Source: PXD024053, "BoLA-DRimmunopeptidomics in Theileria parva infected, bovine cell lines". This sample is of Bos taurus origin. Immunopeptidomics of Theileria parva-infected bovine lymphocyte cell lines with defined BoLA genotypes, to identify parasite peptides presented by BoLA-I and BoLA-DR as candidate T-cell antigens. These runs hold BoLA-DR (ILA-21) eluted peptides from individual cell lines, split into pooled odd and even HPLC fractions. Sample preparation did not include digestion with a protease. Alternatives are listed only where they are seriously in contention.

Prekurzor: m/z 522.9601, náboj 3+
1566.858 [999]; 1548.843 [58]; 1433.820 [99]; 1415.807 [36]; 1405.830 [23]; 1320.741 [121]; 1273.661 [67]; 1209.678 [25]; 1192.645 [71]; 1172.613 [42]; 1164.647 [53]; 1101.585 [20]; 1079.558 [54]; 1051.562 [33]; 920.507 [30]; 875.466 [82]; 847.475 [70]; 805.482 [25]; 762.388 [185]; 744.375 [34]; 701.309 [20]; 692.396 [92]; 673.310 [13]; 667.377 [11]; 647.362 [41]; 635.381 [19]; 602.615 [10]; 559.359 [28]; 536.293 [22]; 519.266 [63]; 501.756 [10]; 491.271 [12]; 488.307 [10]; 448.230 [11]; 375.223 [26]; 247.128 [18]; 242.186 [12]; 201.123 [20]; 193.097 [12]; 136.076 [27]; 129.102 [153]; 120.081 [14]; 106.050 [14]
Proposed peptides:
* RQYAKDIGFIKLD (near certain)
Calculated monoisotopic mass: 1565.8566 Da
Explained intensity: 81%
Cleavages seen: 10 of 12
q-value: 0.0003
Observed mass: 1565.858 Da
Order not shown by the fragments: R1-Y3
Annotated peaks: immonium F at 120.081, immonium Y at 136.076, y2 at 247.128, y3 at 375.223, b3 at 448.230, y4 at 488.307, a4 at 491.271, b4 at 519.266, y5 at 635.381, b5 at 647.362, y6 at 692.396, b6-18 at 744.375, b6 at 762.388, y7 at 805.482, a7 at 847.475, b7 at 875.466, y8 at 920.507, a9 at 1051.562, b9 at 1079.558, a10 at 1164.647, b10 at 1192.645, b11 at 1320.741, a12 at 1405.830, b12-18 at 1415.807, b12 at 1433.820, parent at 1566.858